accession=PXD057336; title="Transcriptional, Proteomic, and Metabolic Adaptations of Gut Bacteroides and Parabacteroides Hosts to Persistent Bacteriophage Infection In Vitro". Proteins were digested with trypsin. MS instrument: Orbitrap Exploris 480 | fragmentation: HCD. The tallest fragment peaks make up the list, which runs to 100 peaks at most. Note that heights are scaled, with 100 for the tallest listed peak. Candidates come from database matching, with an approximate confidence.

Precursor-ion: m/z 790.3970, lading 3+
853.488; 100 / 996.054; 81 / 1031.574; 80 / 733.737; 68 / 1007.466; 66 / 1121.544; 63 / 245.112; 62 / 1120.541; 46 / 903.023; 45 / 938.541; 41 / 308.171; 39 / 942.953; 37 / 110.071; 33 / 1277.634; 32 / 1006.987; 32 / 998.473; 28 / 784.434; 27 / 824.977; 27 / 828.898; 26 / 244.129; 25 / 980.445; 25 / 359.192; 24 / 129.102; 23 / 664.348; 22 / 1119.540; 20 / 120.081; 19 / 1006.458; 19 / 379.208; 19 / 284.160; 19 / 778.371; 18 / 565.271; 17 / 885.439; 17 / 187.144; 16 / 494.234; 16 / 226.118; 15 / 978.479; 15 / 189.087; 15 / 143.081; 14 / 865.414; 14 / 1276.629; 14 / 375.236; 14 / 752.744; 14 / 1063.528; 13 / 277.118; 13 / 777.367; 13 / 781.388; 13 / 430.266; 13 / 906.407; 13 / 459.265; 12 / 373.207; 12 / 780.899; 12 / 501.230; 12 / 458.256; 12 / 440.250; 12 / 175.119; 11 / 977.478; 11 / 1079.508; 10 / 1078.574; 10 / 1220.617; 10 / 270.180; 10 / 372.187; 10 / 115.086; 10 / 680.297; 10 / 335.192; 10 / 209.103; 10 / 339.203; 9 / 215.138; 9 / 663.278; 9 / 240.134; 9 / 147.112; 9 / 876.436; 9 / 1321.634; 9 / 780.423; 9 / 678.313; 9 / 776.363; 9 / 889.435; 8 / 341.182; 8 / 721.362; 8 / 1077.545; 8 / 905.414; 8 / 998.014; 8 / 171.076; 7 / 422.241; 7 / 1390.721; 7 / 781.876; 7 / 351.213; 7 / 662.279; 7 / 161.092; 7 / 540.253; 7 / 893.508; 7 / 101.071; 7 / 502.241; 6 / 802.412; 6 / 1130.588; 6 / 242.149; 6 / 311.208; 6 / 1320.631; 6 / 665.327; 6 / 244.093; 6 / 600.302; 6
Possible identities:
* AATLQDITC(+57.02)DSDGKIANFISTK 99%
PTMs: carbamidomethylation on C9
Chemical formula: C100H165N27O37S
Calculated mass: 2368.1580 Da
Precursor error: +4.7 ppm
Intensity explained: 19%
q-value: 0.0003
Residues the ladder does not order: C9-K14, A16-I19, S20-T21
Assignments: [(942.95, "y17^2"), (1006.99, "y18^2"), (998.47, "y18-NH3^2"), (828.90, "y15^2"), (244.13, "b3"), (129.10, "y1-H2O"), (120.08, "imm(F)"), (778.37, "y14^2"), (885.44, "y16^2"), (226.12, "b3-H2O"), (143.08, "b2"), (1063.53, "y19^2"), (430.27, "y4-H2O"), (115.09, "a2"), (335.19, "y3"), (339.20, "b4-H2O"), (147.11, "y1"), (876.44, "y16-H2O^2"), (780.42, "y7"), (893.51, "y8"), (101.07, "imm(Q)"), (600.30, "b6")]
Probably co-isolated: LGHADAVGPILQGIARPVNDLSR, charge 3, m/z 790.44; its peaks: y1 175.12, b3 308.17, y3 375.24, b4 379.21, b5 494.23, b6 565.27, b8 721.36